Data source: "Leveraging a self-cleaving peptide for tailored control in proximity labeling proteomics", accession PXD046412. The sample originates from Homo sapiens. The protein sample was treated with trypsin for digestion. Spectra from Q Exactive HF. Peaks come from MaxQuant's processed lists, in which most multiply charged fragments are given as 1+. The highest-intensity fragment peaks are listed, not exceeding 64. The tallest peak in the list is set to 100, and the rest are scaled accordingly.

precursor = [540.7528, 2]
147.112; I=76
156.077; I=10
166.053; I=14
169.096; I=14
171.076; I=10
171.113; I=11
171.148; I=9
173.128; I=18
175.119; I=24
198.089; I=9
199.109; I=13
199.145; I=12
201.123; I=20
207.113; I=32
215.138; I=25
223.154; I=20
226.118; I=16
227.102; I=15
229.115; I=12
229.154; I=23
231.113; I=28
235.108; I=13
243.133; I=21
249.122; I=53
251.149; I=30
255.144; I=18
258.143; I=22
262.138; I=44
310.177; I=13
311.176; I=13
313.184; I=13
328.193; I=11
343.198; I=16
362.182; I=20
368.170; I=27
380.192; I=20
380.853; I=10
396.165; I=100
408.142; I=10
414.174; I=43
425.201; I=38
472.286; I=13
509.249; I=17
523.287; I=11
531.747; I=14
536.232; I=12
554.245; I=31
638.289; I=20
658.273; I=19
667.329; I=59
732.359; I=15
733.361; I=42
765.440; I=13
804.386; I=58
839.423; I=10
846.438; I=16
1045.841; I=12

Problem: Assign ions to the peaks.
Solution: 396.17: b3-18; 147.11: y1; 667.33: y5; 804.39: y6; 249.12: a2; 262.14: y2; 414.17: b3; 425.20: y3; 554.25: y4; 251.15: internal-HL; 215.14: internal-LE-28; 243.13: internal-LE; 223.15: internal-HL-28; 638.29: b5-18; 380.19: internal-HLE; 362.18: internal-HLE-18; 509.25: b4-18; 531.75: p-18(2+); 536.23: y4-18

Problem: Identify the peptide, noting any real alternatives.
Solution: EFHLEYDK (99%)

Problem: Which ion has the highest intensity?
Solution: At m/z 396.165 the ion is b3-18, which denotes the first 3 residues (EFH), charge 1+ after loss of water.

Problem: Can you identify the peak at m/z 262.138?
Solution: The peak at m/z 262.138 belongs to y2, i.e. the last 2 residues (DK), charge 1+.

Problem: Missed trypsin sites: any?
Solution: Zero.

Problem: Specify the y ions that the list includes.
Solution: y1, y2, y3, y4, y5 and y6.